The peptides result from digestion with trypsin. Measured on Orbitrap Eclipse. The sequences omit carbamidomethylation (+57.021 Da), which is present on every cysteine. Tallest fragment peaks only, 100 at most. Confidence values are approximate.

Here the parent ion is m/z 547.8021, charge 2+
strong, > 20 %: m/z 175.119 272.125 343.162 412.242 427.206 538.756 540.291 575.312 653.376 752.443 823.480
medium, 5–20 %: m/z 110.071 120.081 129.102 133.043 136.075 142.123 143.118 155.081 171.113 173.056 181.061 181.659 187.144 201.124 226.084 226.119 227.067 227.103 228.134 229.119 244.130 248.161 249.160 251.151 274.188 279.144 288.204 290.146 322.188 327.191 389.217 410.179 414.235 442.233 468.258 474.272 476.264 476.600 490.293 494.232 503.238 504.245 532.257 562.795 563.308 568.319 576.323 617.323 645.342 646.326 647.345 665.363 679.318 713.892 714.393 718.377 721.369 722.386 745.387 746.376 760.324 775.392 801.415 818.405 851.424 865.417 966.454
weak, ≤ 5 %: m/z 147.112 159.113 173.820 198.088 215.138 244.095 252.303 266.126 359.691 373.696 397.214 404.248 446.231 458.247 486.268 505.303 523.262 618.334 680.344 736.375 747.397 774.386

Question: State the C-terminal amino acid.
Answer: R, that is, arginine.

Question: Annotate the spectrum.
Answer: {"175.119": "y1 +R", "290.146": "y2 +D", "427.206": "y3 +H", "540.291": "y4 +L", "653.376": "y5 +I", "327.191": "y5²⁺", "752.443": "y6 +V", "823.480": "y7 +A", "412.242": "y7²⁺", "490.293": "y9²⁺ +GV", "173.056": "b2 +DG", "272.125": "b3 +V", "343.162": "b4 +A", "442.233": "b5 +V", "410.179": "y3-NH3", "523.262": "y4-NH3", "244.130": "a3", "414.235": "a5", "143.118": "VA-CO internal", "171.113": "VA internal", "228.134": "GVA internal", "251.151": "LH internal", "110.071": "imm. H"}

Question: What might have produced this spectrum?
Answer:
1) DGVAVILHDR (0.99)
Likely co-fragmented peptide: M(ox)RLDLEECATGVTK (3+, m/z 546.93): y1 147.112, y2 248.161, b4 532.257, b5 645.342, b6 774.386, y8 865.417